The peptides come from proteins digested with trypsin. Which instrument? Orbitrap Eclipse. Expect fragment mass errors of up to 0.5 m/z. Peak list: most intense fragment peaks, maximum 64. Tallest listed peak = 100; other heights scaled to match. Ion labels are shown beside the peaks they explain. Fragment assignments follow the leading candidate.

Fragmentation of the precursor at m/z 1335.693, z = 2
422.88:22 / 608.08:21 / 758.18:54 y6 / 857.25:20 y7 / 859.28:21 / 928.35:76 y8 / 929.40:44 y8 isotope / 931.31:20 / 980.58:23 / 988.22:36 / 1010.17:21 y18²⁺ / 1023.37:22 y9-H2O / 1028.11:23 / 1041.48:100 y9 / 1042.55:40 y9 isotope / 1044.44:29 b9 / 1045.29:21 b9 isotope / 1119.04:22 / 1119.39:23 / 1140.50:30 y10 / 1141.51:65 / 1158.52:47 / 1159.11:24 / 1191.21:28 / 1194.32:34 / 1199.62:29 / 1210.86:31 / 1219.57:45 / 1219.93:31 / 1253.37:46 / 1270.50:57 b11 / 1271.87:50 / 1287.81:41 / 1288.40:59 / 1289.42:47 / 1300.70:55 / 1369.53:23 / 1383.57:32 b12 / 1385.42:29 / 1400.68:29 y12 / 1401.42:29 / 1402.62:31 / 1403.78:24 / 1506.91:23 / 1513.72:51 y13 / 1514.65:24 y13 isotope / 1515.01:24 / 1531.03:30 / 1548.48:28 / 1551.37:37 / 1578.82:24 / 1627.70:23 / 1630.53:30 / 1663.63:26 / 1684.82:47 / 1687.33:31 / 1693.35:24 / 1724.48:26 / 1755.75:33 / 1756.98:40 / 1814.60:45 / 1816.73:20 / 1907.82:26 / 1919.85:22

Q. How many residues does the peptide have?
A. The peptide is 23 residues long.

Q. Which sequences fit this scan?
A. DIMYETYAGLILFVLAVFTSFEK
Confidence in the match: firm, 99%

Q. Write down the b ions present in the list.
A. b9, b11 and b12.

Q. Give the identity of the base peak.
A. Ion y9 is the peak at m/z 1041.48: the last 9 residues (LAVFTSFEK), charge 1+.

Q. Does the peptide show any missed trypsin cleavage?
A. None were missed.